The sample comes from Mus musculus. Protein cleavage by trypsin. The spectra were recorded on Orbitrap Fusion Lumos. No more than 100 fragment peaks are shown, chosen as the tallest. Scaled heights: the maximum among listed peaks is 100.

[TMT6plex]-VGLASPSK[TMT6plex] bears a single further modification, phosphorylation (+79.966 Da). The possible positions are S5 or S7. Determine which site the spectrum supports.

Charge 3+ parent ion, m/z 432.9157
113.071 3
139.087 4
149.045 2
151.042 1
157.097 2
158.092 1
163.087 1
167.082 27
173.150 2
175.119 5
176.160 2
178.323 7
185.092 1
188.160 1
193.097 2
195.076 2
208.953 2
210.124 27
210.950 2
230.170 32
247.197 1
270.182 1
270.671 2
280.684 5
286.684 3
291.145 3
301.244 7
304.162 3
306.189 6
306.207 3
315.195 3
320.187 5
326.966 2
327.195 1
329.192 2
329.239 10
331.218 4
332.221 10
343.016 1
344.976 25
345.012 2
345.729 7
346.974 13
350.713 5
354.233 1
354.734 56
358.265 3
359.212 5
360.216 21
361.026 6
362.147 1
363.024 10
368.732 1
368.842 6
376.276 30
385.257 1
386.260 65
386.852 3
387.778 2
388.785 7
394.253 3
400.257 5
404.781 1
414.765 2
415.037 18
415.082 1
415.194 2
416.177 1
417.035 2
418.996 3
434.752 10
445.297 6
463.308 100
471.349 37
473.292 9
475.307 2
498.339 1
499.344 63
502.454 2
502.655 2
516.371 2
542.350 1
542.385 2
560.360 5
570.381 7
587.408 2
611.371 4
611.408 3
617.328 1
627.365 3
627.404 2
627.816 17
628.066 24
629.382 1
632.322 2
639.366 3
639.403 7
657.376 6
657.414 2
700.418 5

Take y3^2 at 280.684, y2 at 463.308 and y3 at 560.360: this evidence fits S5 and not S7. The modified residue is S5: [TMT6plex]-VGLAS[Phospho]PSK[TMT6plex].

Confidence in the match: secure
Peak assignments:
463.308,y2
386.260,b2
499.344,b3
471.349,a3
230.170,intact tag
376.276,y1
167.082,PS-18 internal
329.239,b1
570.381,b4
301.244,a1
639.403,b5-98
445.297,y2-18
280.684,y3^2
700.418,y5-98
350.713,y5-98^2
400.257,parent-98^3
560.360,y3
315.195,y4-98^2
358.265,a2
542.385,a4
157.097,PS-28 internal
629.382,y4-98
185.092,PS internal
542.350,y3-18